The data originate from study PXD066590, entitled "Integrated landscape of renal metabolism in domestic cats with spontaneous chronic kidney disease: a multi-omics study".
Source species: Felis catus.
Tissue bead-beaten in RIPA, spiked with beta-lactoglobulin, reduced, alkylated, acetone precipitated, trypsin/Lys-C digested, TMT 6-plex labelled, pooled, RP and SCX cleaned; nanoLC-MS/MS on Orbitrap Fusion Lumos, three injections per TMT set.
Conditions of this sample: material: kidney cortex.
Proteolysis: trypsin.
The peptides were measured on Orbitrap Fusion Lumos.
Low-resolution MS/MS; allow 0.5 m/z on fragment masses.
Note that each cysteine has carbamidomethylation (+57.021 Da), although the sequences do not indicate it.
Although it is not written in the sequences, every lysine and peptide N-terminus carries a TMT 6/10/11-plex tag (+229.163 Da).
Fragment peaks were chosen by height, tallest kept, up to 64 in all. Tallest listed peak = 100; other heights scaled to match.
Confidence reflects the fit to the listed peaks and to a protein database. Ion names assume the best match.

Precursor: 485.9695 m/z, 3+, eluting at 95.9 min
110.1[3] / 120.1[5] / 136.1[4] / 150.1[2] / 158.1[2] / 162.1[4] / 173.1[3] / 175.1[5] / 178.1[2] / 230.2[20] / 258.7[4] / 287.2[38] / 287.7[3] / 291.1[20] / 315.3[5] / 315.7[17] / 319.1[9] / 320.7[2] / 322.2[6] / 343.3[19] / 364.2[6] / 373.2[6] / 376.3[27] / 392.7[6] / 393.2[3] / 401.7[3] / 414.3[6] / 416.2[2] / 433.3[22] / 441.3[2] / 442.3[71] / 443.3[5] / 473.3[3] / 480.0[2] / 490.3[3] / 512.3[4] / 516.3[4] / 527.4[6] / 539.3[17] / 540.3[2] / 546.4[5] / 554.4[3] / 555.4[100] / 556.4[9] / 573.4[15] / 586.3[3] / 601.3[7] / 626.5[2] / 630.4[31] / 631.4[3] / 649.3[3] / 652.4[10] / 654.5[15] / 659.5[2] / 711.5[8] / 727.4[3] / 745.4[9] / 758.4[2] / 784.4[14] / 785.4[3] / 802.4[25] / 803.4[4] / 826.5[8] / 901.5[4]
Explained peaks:
y_1 +R	175.1
y_6	573.4
y_6++	287.2
b_2 +SV	416.2
b_5 +RVL	784.4
b_6++ +V	442.3
b_8++ +AV	527.4
b_3-H2O	554.4
b_4-NH3	654.5
b_6-H2O++	433.3
b_3-NH3 or b_9++	555.4
Possible peptides:
#1 SVRVLVAVGNGR - favoured, 65%